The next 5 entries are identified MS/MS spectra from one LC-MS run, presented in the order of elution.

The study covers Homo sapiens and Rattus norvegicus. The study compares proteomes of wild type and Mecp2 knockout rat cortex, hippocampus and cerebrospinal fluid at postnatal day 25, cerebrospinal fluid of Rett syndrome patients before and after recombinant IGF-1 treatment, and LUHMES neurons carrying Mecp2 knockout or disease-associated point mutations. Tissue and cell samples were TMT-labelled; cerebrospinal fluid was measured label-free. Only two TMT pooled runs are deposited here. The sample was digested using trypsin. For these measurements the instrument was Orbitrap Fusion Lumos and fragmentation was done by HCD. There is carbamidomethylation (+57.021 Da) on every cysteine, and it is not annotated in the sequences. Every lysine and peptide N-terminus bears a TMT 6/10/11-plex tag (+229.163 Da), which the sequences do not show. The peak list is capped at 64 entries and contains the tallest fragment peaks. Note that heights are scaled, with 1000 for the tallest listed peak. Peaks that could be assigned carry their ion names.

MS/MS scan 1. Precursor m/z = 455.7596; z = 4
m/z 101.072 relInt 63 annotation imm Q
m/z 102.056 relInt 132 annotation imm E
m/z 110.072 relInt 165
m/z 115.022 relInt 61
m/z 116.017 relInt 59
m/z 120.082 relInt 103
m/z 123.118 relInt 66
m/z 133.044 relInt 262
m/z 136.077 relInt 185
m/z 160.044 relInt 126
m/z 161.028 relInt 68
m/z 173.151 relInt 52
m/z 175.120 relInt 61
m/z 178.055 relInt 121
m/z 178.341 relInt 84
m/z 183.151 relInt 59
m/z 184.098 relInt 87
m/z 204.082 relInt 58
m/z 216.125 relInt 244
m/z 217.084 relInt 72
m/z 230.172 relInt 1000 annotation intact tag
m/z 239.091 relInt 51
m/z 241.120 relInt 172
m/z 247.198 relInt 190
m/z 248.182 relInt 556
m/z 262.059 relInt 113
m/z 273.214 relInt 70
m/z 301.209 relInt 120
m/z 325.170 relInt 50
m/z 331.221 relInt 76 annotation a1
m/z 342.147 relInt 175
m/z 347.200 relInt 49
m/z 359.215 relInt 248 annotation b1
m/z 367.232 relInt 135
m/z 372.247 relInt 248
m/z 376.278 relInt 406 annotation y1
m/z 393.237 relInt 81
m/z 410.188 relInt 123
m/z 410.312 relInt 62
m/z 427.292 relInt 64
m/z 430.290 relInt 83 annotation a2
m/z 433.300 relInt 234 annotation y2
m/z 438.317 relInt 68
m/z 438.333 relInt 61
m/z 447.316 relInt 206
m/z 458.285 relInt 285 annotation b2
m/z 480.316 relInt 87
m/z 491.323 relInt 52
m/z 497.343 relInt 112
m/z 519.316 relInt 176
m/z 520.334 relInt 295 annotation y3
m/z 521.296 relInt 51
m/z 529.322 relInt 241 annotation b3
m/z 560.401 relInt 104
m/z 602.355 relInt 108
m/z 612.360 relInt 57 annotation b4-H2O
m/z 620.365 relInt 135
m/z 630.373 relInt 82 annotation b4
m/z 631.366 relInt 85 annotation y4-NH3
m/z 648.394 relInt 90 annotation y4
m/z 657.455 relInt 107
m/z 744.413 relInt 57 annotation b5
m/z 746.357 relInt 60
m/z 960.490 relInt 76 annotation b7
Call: EVATNSELVQSGK
Match confidence: secure
Close rivals: none
Bond coverage: 10 of 12

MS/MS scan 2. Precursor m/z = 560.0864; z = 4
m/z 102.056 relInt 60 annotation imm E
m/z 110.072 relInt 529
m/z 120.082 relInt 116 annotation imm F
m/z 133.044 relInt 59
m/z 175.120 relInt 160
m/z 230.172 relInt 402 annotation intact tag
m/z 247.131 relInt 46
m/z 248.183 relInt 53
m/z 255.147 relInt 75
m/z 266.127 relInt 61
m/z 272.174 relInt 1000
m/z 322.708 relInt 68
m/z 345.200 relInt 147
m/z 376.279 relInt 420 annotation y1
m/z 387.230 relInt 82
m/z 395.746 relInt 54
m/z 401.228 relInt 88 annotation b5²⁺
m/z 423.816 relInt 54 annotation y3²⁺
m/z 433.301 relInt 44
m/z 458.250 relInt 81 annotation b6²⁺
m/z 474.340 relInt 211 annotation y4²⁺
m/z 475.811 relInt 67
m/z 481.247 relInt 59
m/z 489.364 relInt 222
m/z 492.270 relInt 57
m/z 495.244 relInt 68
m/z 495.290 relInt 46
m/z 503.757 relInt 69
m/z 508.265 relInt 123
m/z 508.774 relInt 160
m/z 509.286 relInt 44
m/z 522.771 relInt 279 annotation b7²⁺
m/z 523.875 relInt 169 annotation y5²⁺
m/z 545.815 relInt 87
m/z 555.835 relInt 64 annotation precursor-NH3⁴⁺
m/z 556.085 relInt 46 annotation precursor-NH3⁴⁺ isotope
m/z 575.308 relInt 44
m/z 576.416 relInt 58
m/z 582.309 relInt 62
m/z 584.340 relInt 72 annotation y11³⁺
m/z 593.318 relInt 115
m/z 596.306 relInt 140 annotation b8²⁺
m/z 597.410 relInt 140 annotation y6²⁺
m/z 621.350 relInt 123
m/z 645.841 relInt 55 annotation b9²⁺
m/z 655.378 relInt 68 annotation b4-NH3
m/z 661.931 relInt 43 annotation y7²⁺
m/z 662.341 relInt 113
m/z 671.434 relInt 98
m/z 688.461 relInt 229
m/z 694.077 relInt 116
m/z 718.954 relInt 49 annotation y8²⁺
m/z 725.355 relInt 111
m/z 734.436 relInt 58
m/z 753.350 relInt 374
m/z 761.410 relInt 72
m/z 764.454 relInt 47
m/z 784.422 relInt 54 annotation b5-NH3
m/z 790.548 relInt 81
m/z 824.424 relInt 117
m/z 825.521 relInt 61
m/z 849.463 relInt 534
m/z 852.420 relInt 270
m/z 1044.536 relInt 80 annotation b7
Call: RTNAENEFVTIKK
Match confidence: probable
Close rivals: none
Bond coverage: 8 of 12
Another precursor seems to contribute: DFTCVHQALK, charge 3, m/z 559.65; its peaks: y2 489.364, b2 492.270, b3 593.318, y4 688.461, b4 753.350, y5 825.521, b5 852.420

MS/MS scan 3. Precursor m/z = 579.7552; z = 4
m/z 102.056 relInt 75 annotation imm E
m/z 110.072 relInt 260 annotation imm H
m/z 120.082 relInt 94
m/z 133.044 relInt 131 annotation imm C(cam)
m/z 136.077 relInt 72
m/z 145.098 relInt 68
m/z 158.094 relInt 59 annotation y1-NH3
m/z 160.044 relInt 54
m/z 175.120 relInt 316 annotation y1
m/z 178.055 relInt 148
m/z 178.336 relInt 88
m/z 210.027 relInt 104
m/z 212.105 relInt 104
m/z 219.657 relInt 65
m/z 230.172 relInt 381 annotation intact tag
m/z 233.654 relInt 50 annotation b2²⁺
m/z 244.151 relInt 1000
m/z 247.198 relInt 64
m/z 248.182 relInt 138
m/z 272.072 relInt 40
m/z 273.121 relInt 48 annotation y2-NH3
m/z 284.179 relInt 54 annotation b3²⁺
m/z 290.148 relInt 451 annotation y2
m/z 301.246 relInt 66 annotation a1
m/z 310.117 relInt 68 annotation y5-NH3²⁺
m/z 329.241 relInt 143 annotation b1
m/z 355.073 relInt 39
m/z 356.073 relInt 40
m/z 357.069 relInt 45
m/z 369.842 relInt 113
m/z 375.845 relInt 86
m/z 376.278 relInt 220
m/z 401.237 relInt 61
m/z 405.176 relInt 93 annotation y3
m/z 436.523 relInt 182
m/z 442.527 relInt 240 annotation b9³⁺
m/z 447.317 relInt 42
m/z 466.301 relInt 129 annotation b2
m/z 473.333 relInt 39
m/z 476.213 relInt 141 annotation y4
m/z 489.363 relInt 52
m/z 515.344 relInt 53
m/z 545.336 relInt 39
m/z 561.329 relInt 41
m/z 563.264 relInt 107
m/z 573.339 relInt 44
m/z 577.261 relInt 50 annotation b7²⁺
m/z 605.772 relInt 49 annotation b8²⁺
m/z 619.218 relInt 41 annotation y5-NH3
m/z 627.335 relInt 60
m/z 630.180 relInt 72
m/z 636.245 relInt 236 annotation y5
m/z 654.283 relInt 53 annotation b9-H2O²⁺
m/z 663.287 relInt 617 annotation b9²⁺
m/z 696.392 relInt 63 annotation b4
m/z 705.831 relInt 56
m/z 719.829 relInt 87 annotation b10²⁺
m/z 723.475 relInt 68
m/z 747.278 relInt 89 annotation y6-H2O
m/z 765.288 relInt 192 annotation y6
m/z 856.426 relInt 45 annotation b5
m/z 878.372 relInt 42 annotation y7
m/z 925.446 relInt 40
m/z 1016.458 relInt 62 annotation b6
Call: VHTECCHGDLLECADDR
Match confidence: secure
Close rivals: none
Bond coverage: 16 of 16; Protein's organism: Homo sapiens

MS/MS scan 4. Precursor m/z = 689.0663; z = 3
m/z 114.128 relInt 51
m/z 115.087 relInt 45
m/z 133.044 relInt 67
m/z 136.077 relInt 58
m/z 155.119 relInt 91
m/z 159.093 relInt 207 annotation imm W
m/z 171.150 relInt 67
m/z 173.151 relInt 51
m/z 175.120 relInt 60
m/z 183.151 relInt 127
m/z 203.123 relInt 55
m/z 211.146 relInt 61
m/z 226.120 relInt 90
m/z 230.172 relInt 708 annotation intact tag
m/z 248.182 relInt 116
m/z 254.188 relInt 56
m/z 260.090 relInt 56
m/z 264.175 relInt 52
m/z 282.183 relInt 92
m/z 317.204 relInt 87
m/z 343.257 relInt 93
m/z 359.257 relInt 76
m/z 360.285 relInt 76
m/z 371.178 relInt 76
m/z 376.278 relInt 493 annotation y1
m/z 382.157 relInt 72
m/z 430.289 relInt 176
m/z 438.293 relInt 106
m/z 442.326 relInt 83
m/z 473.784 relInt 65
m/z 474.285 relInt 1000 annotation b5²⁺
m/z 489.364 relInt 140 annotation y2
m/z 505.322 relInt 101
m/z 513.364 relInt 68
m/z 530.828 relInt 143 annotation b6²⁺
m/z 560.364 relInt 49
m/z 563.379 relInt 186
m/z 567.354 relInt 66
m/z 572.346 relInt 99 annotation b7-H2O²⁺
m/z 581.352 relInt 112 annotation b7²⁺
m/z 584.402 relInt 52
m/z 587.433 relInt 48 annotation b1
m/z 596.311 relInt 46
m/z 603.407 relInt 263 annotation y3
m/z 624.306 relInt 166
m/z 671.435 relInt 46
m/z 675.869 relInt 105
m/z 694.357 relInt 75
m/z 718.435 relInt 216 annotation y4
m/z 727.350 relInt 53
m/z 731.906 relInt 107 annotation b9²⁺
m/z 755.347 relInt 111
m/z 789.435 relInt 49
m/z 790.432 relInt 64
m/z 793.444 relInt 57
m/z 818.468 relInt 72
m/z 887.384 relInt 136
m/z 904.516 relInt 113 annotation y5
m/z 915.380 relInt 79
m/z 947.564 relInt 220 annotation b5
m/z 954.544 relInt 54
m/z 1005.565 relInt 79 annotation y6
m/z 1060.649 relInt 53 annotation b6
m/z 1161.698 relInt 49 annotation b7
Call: KSASDLTWDNLK
Match confidence: secure
Close rivals: none
Bond coverage: 8 of 11; Protein's organism: Homo sapiens

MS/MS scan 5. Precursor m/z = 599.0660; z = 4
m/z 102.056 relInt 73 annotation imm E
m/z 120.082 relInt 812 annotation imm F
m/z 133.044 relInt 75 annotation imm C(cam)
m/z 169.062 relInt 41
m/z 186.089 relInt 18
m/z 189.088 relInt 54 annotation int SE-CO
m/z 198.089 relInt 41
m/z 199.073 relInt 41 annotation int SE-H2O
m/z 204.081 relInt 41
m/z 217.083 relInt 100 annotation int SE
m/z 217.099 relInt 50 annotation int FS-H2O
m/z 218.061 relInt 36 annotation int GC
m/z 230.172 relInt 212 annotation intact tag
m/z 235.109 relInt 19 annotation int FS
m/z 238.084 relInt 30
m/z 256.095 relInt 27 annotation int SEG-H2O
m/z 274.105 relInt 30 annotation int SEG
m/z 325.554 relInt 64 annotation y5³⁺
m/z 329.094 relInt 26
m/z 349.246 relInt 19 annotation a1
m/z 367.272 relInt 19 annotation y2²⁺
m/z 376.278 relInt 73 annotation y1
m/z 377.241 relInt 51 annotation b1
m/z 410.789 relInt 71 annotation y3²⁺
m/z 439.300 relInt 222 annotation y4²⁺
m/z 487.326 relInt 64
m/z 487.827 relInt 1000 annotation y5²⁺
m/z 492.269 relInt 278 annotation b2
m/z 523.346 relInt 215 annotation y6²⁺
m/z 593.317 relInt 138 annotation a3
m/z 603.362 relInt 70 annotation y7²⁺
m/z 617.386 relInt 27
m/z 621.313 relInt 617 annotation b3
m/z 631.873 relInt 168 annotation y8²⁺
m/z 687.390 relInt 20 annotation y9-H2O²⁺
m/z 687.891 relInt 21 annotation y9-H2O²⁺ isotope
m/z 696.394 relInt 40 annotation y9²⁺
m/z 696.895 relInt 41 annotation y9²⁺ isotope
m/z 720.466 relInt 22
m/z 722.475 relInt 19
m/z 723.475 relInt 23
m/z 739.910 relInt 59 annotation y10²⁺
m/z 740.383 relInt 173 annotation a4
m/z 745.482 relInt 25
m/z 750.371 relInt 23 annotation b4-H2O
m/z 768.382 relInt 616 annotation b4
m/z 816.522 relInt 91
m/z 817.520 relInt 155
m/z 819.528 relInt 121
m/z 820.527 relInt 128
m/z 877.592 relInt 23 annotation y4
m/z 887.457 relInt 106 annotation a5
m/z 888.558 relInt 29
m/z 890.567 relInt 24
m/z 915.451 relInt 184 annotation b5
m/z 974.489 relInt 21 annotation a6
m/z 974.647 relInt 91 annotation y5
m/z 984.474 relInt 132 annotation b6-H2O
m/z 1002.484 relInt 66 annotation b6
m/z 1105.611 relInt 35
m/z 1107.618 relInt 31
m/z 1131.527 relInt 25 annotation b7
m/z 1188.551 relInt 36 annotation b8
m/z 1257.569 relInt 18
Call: FDEFFSEGCAPGSKK
Match confidence: secure
Close rivals: none
Bond coverage: 14 of 14; Protein's organism: Homo sapiens